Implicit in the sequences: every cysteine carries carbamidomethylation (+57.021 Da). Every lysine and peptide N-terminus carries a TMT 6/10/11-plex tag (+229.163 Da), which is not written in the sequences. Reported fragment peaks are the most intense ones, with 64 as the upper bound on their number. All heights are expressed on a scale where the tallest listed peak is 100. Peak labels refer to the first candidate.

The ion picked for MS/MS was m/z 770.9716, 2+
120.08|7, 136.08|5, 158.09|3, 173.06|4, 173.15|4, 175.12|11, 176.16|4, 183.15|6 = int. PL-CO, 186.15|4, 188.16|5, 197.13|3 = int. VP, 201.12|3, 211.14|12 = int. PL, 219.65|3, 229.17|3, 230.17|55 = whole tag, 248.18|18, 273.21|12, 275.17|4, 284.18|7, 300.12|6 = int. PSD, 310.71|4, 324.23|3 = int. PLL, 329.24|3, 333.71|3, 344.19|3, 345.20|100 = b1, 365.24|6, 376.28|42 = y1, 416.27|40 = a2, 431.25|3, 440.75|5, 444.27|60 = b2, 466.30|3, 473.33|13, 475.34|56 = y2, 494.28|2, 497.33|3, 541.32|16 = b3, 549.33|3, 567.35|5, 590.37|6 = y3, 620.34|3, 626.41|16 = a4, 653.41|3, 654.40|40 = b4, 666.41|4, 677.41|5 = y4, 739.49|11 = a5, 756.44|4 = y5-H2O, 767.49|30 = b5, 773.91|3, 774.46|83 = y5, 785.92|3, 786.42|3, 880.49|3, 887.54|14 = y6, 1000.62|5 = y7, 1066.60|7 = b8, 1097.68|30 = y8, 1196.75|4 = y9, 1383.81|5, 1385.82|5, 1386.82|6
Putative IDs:
1. DVPLLPSDVK (confidence 0.99)
Calculated monoisotopic mass: 1539.9278 Da
Mass error: +0.6 ppm
Backbone bonds with an ion: 9 of 9
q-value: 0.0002
Species: Homo sapiens

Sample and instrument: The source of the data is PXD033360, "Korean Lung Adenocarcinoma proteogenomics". Sample from Homo sapiens. The proteins were cleaved with trypsin. Which instrument and fragmentation? Q Exactive and HCD.